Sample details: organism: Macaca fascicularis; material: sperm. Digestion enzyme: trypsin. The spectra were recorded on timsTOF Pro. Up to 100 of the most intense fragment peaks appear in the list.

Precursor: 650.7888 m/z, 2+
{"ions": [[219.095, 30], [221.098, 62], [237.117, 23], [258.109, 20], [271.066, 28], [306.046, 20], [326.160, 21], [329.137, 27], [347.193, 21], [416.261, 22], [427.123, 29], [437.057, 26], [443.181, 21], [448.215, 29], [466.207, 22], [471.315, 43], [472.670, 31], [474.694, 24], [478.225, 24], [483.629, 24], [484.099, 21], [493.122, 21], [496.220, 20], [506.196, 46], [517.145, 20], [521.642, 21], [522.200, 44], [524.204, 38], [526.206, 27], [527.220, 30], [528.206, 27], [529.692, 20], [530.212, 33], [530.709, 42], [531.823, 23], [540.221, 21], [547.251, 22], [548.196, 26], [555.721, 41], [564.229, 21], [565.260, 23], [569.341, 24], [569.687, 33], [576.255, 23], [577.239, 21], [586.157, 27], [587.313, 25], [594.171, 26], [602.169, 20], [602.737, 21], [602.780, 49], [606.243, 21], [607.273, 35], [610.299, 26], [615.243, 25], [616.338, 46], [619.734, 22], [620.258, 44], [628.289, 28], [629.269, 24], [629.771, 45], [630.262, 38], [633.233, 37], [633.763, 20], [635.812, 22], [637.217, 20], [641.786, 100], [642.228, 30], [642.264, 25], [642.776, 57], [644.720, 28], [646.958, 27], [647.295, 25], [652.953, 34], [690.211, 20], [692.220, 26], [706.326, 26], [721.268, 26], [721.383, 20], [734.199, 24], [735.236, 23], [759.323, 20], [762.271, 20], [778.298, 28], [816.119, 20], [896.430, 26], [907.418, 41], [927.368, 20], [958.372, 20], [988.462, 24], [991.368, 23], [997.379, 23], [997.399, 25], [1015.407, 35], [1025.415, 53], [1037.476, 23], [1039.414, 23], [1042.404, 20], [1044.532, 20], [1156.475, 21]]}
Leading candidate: EHQEAVEMAEK
Confidence: very likely
Modifications: none
Error: -10.3 ppm
Share of listed intensity explained: 14%
Bonds covered: 6 of 10
Order not shown by the fragments: E1-E4, E10-K11
Fragment annotation: prec-H2O²⁺ at 641.786 | b9 at 1025.415 | b4-H2O at 506.196 | b4 at 524.204 | y5 at 607.273 | y6 at 706.326 | prec-NH3²⁺ at 642.264 | y4 at 478.225 | y3 at 347.193 | b5-H2O at 577.239